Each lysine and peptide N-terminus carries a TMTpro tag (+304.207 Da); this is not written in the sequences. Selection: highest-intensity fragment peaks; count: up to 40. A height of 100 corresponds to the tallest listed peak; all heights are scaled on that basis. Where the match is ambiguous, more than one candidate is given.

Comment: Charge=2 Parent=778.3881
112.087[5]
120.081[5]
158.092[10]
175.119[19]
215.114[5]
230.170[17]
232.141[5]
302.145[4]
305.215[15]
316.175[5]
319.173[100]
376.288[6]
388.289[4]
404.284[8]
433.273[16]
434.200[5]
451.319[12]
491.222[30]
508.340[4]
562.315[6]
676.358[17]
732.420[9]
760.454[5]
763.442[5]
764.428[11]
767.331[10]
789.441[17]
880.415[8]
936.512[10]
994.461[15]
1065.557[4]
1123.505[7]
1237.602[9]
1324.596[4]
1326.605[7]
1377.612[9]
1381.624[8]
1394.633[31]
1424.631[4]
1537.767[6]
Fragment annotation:
| m/z | ion |
|---|---|
| 319.173 | y3 |
| 491.222 | y5 |
| 175.119 | y1 |
| 789.441 | b4 |
| 676.358 | b3 |
| 433.273 | b1 |
| 994.461 | y9 |
| 305.215 | tag ion |
| 158.092 | y1-NH3 |
| 936.512 | b5 |
| 767.331 | y7 |
| 1237.602 | b8 |
| 880.415 | y8 |
| 1123.505 | y10 |
| 562.315 | b2 |
| 232.141 | y2 |
| 215.114 | y2-NH3 |
| 434.200 | y4 |
| 120.081 | Imm-F |
| 112.087 | Imm-R-NH3 |
| 302.145 | y3-NH3 |
| 1065.557 | b6 |
Peptide matches:
- QENLFEGDSGR | very strong
Modifications: only the fixed ones
Theoretical neutral mass: 1554.7599 Da
Precursor mass error: +1.1 ppm
Explained intensity: 68%
Bond coverage: 10 of 10
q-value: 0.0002
From protein: Tetratricopeptide repeat protein 27 (Ttc27, Q8CD92)
Location: 221-231
Order not shown by the fragments: none

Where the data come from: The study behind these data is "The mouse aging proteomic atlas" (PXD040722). Organism: Mus musculus. Experimental condition: strain: C57BL/6J; genotype: wild type; mixed in run: ages 6, 15, 24 and 30 months. Enzyme used for proteolysis: trypsin. Instrument = Orbitrap Fusion Lumos.